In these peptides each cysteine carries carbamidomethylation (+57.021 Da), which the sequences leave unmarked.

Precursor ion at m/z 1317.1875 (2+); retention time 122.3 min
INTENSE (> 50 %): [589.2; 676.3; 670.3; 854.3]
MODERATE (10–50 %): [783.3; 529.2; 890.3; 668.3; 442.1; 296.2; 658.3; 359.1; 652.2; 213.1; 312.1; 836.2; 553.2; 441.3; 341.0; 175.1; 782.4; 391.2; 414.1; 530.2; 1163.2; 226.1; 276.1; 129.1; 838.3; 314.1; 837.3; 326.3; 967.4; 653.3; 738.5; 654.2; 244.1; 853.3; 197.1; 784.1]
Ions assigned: y2 276.1; y3 391.2; y5 589.2; y6 676.3; y8 890.3; b2 213.1; b3 312.1; b4 441.3; b6 670.3; b7 783.3; b8 854.3; b9 967.4; y6-18 658.3; b6-18 652.2; b8-18 836.2; b7 iso1 784.1
Proposed peptide: [Acetyl]-LGVENDIALLNYLSSVTLSPTDKE
Confidence in the match: 90%
Mods: acetylation on the N-terminus; Bond coverage: 12 of 23

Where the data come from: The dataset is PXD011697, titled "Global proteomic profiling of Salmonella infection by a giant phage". The sample is from Salmonella phage SPN3US. Sample details: material: cells; medium: M9CA medium with glucose. Proteolysis was carried out with trypsin. The spectra were recorded on Orbitrap Fusion Lumos. Fragment masses are of low resolution, good to about 0.5 m/z.